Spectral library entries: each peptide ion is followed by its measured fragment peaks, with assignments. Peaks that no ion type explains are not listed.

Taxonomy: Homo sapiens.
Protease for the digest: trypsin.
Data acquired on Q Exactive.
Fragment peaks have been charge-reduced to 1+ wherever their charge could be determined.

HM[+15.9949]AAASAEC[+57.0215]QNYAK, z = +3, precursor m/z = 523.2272
• 102.055(53.7) (immonium E)
• 110.071(44.2) (immonium H)
• 129.102(100.0) (y1-18)
• 130.086(33.0) (y1-17)
• 133.042(24.2) (immonium C(cam))
• 147.112(58.5) (y1)
• 218.149(17.5) (y2)
• 381.211(16.4) (y3)
• 392.174(14.5) (y6^2)
• 427.174(29.1) (b4)
• 495.253(23.8) (y4)
• 498.210(39.6) (b5)
• 567.230(67.9) (b6-18)
• 585.241(34.0) (b6)
• 606.284(18.8) (y5-17)
• 623.312(22.6) (y5)
• 638.269(18.6) (b7-18)
• 656.281(24.1) (b7)
• 783.339(35.0) (y6)
• 894.371(17.4) (y7-18)
• 912.382(35.6) (y7)
Conf.: very strong

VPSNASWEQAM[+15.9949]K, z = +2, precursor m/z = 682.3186
• 129.102(33.6) (y1-18)
• 130.086(13.8) (y1-17)
• 147.112(23.3) (y1)
• 169.133(25.2) (a2)
• 197.128(22.3) (b2)
• 365.185(9.9) (y3)
• 370.170(16.3) (internal PSNA)
• 493.243(10.4) (y4)
• 622.285(12.2) (y5)
• 808.364(12.9) (y6)
• 831.397(16.8) (y7-64)
• 895.389(37.5) (y7)
• 966.436(16.3) (y8)
• 1080.473(19.6) (y9)
• 1103.509(30.0) (y10-64)
• 1167.506(46.3) (y10)
• 1200.562(60.3) (y11-64)
• 1247.542(20.8) (y11-17)
• 1264.561(100.0) (y11)
Conf.: very strong